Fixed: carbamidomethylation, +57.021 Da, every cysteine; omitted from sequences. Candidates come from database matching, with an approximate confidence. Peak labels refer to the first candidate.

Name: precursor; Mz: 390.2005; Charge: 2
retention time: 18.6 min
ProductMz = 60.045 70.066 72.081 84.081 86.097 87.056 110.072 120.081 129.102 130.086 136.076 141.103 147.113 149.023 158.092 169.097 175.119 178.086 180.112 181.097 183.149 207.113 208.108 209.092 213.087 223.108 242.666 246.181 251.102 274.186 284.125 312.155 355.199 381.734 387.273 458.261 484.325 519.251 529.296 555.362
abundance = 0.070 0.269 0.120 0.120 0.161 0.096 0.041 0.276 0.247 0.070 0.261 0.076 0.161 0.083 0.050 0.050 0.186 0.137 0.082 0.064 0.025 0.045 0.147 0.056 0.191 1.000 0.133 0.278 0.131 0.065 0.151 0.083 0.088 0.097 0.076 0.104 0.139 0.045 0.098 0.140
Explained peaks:
mz,ion
147.11,y1
246.18,y2
458.26,y4
529.30,y5
251.10,b2
129.10,y1-H2O
130.09,y1-NH3
60.05,a1
223.11,a2
141.10,AP-CO internal
169.10,AP internal
213.09,PD internal
284.13,APD internal
312.16,PDV internal
70.07,imm(P)
72.08,imm(V)
84.08,imm(K-NH3)
136.08,imm(Y)
Best candidate: SYAPDVK (0.95)
Theoretical neutral mass: 778.3861 Da | Backbone bonds with an ion: 4 of 6 | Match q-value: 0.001 | Precursor neutral mass: 778.386 Da | Order taken from the database: S1-Y2, P4-D5

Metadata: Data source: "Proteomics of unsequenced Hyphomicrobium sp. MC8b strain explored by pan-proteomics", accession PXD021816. The specimen is from Hyphomicrobium sp. MC8b. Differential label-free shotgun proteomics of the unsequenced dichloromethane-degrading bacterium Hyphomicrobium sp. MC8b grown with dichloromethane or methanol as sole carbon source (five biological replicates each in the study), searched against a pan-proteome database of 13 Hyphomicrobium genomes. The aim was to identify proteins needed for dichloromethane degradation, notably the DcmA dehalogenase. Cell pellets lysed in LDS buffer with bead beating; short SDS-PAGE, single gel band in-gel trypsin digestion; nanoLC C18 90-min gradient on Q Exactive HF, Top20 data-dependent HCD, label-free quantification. Sample details: strain: MC8b; material: cells; medium: mineral minimal medium; time: exponential phase; genome: PRJEB40967. Protein digestion was performed with trypsin. Data were collected on Q Exactive HF.